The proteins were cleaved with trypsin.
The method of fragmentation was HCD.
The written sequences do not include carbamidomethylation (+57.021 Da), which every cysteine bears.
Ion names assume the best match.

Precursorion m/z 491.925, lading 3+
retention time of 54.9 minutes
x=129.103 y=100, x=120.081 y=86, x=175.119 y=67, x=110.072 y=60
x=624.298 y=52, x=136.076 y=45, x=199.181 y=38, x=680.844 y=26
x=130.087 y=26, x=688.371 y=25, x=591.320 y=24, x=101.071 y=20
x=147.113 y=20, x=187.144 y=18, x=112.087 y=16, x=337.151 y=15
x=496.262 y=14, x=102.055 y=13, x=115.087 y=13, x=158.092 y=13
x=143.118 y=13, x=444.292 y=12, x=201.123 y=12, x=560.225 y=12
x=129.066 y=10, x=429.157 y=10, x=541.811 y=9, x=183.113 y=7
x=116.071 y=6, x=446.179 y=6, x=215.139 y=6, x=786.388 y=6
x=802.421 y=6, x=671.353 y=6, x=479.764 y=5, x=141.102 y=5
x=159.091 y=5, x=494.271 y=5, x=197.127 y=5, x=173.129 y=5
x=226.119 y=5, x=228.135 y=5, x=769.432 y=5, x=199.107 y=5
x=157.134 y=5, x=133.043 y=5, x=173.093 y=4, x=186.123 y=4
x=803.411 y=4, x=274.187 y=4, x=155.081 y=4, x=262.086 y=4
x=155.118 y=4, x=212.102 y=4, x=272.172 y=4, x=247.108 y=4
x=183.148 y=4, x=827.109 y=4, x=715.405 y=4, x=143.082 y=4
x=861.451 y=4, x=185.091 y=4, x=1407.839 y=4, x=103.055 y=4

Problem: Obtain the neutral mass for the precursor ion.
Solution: Neutral mass: 1472.753 Da; formula: (m/z − 1.00728) × 3.

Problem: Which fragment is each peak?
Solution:
ion	m/z
y1	175.119
y4	494.271
y5	591.320
y6	688.371
y7	802.421
y8(2+)	479.764
y10(2+)	624.298
y11(2+)	680.844
b6	786.388
y1-NH3	158.092
y6-NH3	671.353
a2	199.181
int CER	446.179
int CERN	560.225
Imm-E	102.055
Imm-R-NH3	112.087
Imm-F	120.081
Imm-C(cam)	133.043

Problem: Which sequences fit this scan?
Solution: IICERNPPFTAR
Probability correct: 99%

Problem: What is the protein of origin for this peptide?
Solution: E3 ubiquitin-protein ligase pellino homolog 1 (PELI1, Q96FA3), residues 141 to 152.

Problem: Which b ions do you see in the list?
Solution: b6.